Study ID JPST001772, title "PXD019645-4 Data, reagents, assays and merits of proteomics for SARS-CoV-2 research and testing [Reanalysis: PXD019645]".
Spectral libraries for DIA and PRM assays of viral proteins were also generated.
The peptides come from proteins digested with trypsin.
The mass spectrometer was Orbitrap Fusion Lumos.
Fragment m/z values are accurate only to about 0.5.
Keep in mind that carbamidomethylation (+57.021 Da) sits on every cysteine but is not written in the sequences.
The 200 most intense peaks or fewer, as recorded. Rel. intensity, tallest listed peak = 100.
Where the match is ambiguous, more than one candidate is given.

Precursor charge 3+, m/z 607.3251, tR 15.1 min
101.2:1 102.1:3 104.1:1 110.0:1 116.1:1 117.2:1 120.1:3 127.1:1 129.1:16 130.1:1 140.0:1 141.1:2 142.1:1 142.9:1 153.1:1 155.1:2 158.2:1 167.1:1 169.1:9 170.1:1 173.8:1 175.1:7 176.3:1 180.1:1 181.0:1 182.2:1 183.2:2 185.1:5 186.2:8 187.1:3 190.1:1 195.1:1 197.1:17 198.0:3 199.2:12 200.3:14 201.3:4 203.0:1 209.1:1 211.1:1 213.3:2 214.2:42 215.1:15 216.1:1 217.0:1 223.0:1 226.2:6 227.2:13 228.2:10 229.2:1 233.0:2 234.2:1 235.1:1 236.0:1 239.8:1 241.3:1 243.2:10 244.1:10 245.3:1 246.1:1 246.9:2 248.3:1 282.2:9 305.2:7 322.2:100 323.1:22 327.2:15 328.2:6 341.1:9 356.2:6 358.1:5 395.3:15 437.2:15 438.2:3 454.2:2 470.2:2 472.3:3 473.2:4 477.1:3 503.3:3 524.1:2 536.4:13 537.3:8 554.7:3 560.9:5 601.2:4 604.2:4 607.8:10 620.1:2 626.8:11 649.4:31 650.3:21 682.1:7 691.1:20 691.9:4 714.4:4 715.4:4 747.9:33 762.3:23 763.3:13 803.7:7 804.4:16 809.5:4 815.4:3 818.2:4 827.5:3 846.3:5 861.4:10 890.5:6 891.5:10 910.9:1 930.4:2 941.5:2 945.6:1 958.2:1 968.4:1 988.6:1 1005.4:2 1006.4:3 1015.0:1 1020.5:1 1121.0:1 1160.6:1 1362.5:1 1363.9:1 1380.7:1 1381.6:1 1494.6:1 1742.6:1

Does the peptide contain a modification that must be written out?
No modifications to list.

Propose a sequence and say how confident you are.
{"VNLLEMDDKILVDFR": 0.99}

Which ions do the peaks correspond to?
120.1 = imm F | 175.1 = y1 | 186.2 = a2 | 197.1 = b2-NH3 | 214.2 = b2 | 305.2 = y2-NH3 | 322.2 = y2 | 327.2 = b3 | 437.2 = y3 | 438.2 = y3 isotope | 503.3 = y8++ | 536.4 = y4 or y13+++ | 560.9 = y9++ | 649.4 = y5 | 691.1 = y11++ | 747.9 = y12++ | 762.3 = y6 | 763.3 = y6 isotope | 804.4 = y13++ | 815.4 = b7 | 861.4 = y14++ | 890.5 = y7 | 930.4 = b8 | 1380.7 = y11

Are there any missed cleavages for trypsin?
1; cleavage was missed after K9.